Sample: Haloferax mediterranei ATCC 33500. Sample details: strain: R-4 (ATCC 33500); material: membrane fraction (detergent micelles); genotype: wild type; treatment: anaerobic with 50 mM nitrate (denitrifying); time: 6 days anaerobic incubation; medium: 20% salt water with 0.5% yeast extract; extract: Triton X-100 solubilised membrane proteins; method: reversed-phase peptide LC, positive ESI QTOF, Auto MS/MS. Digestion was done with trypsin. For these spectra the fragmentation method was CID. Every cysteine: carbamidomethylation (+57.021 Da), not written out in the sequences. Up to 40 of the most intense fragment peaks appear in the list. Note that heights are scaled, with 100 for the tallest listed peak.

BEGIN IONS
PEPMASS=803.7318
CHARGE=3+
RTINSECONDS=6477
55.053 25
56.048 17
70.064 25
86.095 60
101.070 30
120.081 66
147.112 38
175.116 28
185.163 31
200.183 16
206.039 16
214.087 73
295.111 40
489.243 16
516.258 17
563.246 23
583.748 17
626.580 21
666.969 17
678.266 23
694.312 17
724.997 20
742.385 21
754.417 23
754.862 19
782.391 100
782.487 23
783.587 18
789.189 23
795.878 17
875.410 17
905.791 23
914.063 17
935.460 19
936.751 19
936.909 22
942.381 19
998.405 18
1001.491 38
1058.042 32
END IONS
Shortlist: no reliable match
Precursor neutral mass: 2408.174 Da